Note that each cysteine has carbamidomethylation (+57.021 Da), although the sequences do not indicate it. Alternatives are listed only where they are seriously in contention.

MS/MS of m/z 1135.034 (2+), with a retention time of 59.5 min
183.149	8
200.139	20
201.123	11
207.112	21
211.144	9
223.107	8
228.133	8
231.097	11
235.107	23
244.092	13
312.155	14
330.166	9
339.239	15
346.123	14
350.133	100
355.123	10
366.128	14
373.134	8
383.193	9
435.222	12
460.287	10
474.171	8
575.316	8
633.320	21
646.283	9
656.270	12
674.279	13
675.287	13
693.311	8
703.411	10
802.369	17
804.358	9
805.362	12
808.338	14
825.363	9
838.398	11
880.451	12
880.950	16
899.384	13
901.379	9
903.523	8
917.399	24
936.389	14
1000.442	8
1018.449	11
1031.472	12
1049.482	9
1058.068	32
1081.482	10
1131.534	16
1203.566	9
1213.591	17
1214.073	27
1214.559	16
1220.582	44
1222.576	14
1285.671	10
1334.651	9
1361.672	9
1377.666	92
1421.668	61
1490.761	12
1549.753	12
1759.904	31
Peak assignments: 1220.582 y11 | 235.107 b2 | 350.133 b3 | 693.311 b6 | 808.338 b7 | 936.389 b8 | 1049.482 b9 | 1203.566 y11-NH3 | 675.287 b6-H2O | 1031.472 b9-H2O | 917.399 b16-NH3++ | 1081.482 b19-H2O++ | 207.112 a2 | 312.155 int. DLT-H2O | 330.166 int. DLT | 346.123 int. TED | 355.123 int. EDQ-H2O | 373.134 int. EDQ | 674.279 int. PSCESL
Ranking:
1. YADLTEDQLPSCESLKDTIA (90%)
PTMs: only the fixed ones | Calculated monoisotopic mass: 2268.0468 Da | Intensity explained: 34% | Bonds covered: 6 of 19 | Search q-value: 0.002 | Source protein: Phosphoglycerate mutase 1 (PGAM1, P18669) | Position in protein: 142-161 | Peptide ends: one end was not made by the enzyme | Stretches of unproven order: Y1-A2, L4-E6, P10-A20

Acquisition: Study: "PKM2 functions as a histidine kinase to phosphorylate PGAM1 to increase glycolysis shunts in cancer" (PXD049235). The sample derives from Homo sapiens. The sample: strain: A549; material: cells; extract: PGAM1 immunoprecipitate, in-gel digest. Digestion enzyme: trypsin. The mass spectrometer used was Q Exactive HF, with HCD as the fragmentation method.